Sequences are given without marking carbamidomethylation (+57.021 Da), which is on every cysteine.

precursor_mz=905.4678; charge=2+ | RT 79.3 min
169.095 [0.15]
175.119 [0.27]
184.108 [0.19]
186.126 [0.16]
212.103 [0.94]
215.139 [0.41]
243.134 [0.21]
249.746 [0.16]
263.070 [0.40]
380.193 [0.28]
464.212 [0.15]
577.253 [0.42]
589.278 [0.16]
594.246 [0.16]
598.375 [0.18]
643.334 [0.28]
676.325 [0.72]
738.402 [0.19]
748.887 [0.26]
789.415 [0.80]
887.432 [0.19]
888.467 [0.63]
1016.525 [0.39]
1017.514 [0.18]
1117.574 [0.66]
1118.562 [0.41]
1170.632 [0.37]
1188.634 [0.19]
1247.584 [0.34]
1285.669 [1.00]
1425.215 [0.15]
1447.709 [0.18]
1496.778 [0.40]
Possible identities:
- ELAPNPATQVIVNCAGR	99%
Elemental formula: C76H128N24O25S
Calculated mass: 1808.9203 Da
Precursor error: +0.4 ppm
Cleavages seen: 11 of 16
Species: Cupriavidus metallidurans
Observed mass: 1808.921 Da
Stretches of unproven order: E1-L2, P4-N5, N13-G16
Annotation:
175.119	y_1
577.253	y_5
676.325	y_6
789.415	y_7
888.467	y_8
1016.525	y_9
1117.574	y_10
1188.634	y_11
1285.669	y_12
643.334	y_12++
1496.778	y_14
748.887	y_14++
243.134	b_2
215.139	a_2
184.108	internal PN-CO
212.103	internal PN
380.193	internal APNP

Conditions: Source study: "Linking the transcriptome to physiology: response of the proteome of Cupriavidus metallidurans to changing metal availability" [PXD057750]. Sample: Cupriavidus metallidurans CH34. Conditions of this sample: medium: Tris-buffered mineral salt medium with sodium gluconate. The sample was digested using trypsin. Mass spectrometer: Orbitrap Exploris 480. Fragmentation method: HCD.